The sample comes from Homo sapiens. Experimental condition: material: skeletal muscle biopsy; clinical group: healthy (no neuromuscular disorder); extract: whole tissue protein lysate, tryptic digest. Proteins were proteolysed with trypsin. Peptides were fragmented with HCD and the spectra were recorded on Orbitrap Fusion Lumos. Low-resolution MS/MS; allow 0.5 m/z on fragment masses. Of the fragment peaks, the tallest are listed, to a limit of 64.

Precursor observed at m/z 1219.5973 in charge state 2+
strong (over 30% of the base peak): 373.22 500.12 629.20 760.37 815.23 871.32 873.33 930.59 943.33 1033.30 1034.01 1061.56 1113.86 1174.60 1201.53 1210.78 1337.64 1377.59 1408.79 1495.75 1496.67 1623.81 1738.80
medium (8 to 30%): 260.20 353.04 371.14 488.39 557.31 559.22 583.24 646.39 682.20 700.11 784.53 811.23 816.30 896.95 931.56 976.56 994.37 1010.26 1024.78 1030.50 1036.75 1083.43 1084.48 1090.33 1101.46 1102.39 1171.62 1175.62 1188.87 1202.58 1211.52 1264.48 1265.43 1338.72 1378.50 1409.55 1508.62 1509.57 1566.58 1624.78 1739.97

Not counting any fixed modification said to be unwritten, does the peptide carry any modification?
Negative.

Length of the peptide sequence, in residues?
Peptide length = 23 residues.

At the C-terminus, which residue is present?
K, lysine.

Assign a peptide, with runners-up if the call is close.
PDGTEEADKSAYLMGLNSADLLK
Certainty: secure

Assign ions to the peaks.
mz,ion
260.20,y2
353.04,b4-H2O
371.14,b4
373.22,y3
488.39,y4
500.12,b5
559.22,y5
629.20,b6
646.39,y6
682.20,b7-H2O
700.11,b7
760.37,y7
815.23,b8
816.30,b8 M+1
873.33,y8
930.59,y9
931.56,y9 M+1
943.33,b9
1030.50,b10
1061.56,y10
1083.43,b11-H2O
1084.48,b11-NH3
1101.46,b11
1102.39,b11 M+1
1113.86,y21++
1174.60,y11
1175.62,y11 M+1
1210.78,prec-H2O++
1211.52,prec-NH3++
1264.48,b12
1265.43,b12 M+1
1337.64,y12
1338.72,y12 M+1
1377.59,b13
1378.50,b13 M+1
1408.79,y13
1495.75,y14
1496.67,y14 M+1
1508.62,b14
1509.57,b14 M+1
1623.81,y15
1624.78,y15 M+1
1738.80,y16
1739.97,y16 M+1

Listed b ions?
b4, b5, b6, b7, b8, b9, b10, b11, b12, b13 and b14.

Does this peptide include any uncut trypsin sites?
It contains 1, located after K9.

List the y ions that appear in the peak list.
y2, y3, y4, y5, y6, y7, y8, y9, y10, y11, y12, y13, y14, y15, y16 and y21.